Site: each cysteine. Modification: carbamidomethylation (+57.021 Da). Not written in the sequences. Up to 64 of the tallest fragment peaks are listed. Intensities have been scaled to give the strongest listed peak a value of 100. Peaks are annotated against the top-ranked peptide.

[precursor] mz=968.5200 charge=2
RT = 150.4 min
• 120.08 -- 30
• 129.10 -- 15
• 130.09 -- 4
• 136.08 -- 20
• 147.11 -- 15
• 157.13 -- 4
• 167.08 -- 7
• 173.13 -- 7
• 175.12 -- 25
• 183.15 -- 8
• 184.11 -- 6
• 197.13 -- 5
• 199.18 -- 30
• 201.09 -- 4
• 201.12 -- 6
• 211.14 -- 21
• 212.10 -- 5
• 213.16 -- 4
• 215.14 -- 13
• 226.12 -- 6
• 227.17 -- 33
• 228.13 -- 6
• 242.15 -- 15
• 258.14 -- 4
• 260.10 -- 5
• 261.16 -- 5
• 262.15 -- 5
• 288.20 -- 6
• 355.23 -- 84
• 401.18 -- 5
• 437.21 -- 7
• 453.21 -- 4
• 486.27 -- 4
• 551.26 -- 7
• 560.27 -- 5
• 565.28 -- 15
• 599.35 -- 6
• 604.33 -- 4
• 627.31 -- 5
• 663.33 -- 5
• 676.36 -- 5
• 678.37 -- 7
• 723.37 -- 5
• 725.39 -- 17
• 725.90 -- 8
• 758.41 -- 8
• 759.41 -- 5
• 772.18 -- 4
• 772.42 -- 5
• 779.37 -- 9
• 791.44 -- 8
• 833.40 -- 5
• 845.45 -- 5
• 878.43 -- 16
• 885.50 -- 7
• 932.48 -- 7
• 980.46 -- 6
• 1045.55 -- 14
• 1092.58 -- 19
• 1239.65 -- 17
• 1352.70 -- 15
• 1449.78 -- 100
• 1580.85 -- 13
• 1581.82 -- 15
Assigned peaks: y_1 +K at 147.11, y_5 at 565.28, y_6 +L at 678.37, y_7 +L at 791.44, y_10 +SDV at 1092.58, y_11 +F at 1239.65, y_13 +PL at 1449.78, y_13^2 at 725.39, y_14 +M at 1580.85, b_2 +LL at 227.17, b_3 +Q at 355.23, b_4 +M at 486.27, b_9 at 1045.55, y_1-H2O at 129.10, y_1-NH3 at 130.09, y_2-H2O at 258.14, a_2 at 199.18, PL-CO internal at 183.15, LT-H2O internal at 197.13, PL internal at 211.14, VL internal at 213.16, LT internal at 215.14, LQ internal at 242.15, QM internal at 260.10, LF internal at 261.16, PLFSD internal at 560.27, imm(F) at 120.08
Candidate peptides:
  LLQMPLFSDVLLTTSEK isolated at M+1	90%
PTMs: none
Formula: C88H147N19O27S
Calculated mass: 1934.0435 Da
Organism: Homo sapiens
Precursor neutral mass: 1935.025 Da (M+1 peak)

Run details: The origin of the sample is Homo sapiens. Sample conditions: run type: fraction series; strain: HEK293; material: cells; dose: 1 mg peptide; fraction: 02. Peptides were generated by digestion with trypsin. Dissociation method: HCD.